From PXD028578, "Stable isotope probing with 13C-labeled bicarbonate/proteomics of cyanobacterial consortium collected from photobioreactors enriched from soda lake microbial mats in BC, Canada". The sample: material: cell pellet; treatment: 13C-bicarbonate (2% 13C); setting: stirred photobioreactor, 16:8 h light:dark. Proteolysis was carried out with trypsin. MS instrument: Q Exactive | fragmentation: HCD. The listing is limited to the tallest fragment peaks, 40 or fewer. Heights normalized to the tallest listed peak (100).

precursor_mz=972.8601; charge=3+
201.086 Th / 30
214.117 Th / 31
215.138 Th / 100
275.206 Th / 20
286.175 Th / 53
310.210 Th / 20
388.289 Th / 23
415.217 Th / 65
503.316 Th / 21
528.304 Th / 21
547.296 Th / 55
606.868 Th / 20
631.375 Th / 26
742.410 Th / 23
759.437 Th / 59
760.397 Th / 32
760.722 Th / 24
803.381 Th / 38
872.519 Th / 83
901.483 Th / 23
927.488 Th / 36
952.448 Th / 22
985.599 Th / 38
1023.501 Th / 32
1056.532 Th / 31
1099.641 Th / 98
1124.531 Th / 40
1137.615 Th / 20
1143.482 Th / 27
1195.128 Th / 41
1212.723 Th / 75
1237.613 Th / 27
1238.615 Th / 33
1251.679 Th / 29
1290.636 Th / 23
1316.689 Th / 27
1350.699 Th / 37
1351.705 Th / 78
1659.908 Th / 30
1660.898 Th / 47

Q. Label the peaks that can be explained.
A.
mz,ion
201.086,AE internal
215.138,b2+
275.206,y2+
286.175,b3+
388.289,y3+
415.217,b4+
503.316,y4+
528.304,b5+
606.868,y10++
631.375,y5+
742.410,y6-NH3+
759.437,y6+
803.381,b15++
872.519,y7+
985.599,y8+
1099.641,y9+
1137.615,y20++
1195.128,y21++
1212.723,y10+
1251.679,y22++
1351.705,y24++

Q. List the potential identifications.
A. TLAEIDSDKLGFADEVLNLIQQDLKK (0.99)

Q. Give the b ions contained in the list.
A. b2, b3, b4, b5 and b15.

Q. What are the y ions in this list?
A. y2, y3, y4, y5, y6, y7, y8, y9, y10, y20, y21, y22 and y24.

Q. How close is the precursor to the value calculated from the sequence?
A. Referenced to the computed m/z of 972.8570, the error is +3.2 ppm.

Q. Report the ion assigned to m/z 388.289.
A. The identity of the m/z 388.289 peak is y3+: the last 3 residues (LKK), charge 1+.